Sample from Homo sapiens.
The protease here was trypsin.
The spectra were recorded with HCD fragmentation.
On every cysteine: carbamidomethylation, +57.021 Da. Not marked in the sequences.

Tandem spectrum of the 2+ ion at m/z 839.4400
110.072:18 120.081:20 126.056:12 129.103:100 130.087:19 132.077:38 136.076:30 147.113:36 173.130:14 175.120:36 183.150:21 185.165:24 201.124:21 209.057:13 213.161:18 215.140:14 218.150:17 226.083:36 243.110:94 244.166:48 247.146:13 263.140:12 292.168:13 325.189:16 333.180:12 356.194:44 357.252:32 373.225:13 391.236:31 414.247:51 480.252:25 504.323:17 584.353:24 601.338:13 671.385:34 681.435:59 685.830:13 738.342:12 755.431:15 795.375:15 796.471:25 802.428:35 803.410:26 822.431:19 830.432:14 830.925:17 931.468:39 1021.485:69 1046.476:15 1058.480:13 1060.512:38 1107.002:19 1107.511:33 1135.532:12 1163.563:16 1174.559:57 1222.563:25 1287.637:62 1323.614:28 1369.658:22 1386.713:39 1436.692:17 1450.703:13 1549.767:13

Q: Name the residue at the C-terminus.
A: Arginine [R].

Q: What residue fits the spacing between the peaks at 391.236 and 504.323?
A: The spacing of 113.087 matches leucine or isoleucine (L/I), whose residue mass is 113.084.

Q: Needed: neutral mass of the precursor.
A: The m/z less the proton mass (1.00728), all multiplied by 2, is 1676.865 Da.

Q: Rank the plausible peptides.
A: KYVLNEEMSGLPAAR
Confidence: near certain

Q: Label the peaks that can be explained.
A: 175.120 is y1; 414.247 is y4; 584.353 is y6; 671.385 is y7; 802.428 is y8; 931.468 is y9; 1060.512 is y10; 1174.559 is y11; 1287.637 is y12; 1386.713 is y13; 1549.767 is y14; 292.168 is b2; 391.236 is b3; 504.323 is b4; 373.225 is b3-H2O; 601.338 is b5-NH3; 830.432 is prec-H2O++; 830.925 is prec-NH3++; 136.076 is imm(Y)